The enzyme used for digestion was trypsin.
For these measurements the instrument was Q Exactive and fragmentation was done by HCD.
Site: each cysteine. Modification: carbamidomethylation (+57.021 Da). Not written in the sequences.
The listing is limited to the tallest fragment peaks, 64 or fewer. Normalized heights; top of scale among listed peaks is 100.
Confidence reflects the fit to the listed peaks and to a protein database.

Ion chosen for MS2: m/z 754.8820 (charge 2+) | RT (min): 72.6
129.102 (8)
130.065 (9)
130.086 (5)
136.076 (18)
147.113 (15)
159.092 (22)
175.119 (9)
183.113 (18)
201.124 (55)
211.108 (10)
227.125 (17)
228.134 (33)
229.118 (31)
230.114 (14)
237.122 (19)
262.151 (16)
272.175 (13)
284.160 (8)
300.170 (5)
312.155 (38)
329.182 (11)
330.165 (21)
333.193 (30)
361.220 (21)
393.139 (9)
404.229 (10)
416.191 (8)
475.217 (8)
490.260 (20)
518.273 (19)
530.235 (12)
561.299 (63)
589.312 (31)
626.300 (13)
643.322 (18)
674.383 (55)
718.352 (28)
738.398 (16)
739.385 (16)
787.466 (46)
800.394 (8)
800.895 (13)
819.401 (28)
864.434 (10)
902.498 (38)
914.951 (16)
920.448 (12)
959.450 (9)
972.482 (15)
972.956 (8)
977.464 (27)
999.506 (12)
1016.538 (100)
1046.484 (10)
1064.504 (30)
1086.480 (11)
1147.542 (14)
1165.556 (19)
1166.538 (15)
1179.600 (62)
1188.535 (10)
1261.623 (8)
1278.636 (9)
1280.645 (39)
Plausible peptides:
1. DLTYNDLLAEVSR, probability 0.99
Molecular formula: C65H105N17O24; Precursor mass error: -1.6 ppm; Matched intensity: 51%; Neutral mass: 1507.749 Da; Order not fixed by the main ion series: D1-L2
Peak annotations:
1016.538  y9
561.299  y5
1179.600  y10
201.124  a2
674.383  y6
787.466  y7
1280.645  y11
312.155  b3-H2O
902.498  y8
229.118  b2
361.220  y3
330.165  b3
490.260  y4
136.076  imm Y
262.151  y2
999.506  y9-NH3
329.182  y6-NH3²⁺
211.108  b2-H2O
393.139  YND internal
175.119  y1
475.217  b4-H2O